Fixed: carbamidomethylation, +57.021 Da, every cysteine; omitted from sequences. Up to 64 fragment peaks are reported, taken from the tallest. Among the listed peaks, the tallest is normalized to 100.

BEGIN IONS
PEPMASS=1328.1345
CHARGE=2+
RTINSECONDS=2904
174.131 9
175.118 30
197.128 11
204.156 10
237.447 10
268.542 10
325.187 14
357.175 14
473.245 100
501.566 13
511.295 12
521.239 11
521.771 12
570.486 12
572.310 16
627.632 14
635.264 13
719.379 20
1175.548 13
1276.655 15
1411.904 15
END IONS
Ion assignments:
| m/z | ion |
|---|---|
| 175.118 | y(1)+ |
| 473.245 | y(4)+ |
| 572.310 | y(5)+ |
| 719.379 | y(6)+ |
| 1276.655 | y(12)+ |
| 197.128 | int. VP |
| 357.175 | int. IDQ |
ID: DSGIDQLNLEM(ox)FSGVNSIFVPNSR (prob. 0.60)

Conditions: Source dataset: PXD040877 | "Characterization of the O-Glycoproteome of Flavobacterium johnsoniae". organism=Flavobacterium johnsoniae UW101. Sample details: strain: UW101; material: soluble fraction; extract: SDS-PAGE gel bands, trypsin digest. Protein cleavage by trypsin. The instrument was Orbitrap Fusion Lumos.